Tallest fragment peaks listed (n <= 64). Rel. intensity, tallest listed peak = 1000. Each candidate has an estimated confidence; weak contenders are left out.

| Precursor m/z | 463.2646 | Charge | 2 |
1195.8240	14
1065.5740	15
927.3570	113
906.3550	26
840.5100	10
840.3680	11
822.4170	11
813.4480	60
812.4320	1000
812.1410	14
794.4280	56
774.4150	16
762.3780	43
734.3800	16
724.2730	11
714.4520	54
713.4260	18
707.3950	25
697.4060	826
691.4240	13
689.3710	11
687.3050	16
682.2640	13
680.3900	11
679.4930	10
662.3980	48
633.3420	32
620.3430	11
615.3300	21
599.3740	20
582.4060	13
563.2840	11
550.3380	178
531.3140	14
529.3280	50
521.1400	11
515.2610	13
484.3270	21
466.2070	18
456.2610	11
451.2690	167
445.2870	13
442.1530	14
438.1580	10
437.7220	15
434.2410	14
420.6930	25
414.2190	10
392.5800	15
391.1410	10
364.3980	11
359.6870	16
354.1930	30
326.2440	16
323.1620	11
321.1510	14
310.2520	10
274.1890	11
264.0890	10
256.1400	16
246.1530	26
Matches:
#1 IDFVLYR	99%
Mods: none
Chemical formula: C45H68N10O11
Calculated mass: 924.5069 Da
Share of listed intensity explained: 68%
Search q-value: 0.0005
Measured neutral mass: 924.515 Da
Annotation: 451.2690 is y3; 550.3380 is y4; 697.4060 is y5; 812.4320 is y6; 321.1510 is y2-NH3; 434.2410 is y3-NH3; 680.3900 is y5-NH3; 794.4280 is y6-H2O

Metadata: Taxon: Phytophthora nicotianae. The sample: material: zoospore flagella membrane fraction; time: zoospore stage; medium: V8 liquid medium, then 2% water agar for 7 days, zoospores released in water; extract: membrane-enriched (Mem-PER), SDS-PAGE gel band in-gel tryptic digest. Protease: trypsin. Source instrument: timsTOF Pro.